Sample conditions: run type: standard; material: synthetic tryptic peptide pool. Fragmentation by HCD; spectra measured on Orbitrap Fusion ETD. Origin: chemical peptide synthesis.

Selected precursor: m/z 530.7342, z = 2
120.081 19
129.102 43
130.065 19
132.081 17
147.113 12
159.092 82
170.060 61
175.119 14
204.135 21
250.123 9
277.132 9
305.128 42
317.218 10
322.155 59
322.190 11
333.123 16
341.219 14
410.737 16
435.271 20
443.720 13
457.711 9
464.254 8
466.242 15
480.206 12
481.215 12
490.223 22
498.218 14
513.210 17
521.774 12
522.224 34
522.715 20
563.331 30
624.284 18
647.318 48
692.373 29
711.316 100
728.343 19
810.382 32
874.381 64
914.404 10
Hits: {"WYSC(cam)M(ox)LGK": "almost certain, 99%"}
Precursor error: +2.0 ppm
Matched intensity: 51%
Backbone bonds with an ion: 7 of 7
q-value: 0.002
Marked peaks: y1 = 147.113 | y2 = 204.135 | y3 = 317.218 | y4 = 464.254 | y5 = 624.284 | y6 = 711.316 | y7 = 874.381 | y1-H2O = 129.102 | y6-CH4SO = 647.318 | y7-CH4SO = 810.382 | a2 = 322.155 | precursor-NH3 2+ = 522.224 | imm W = 159.092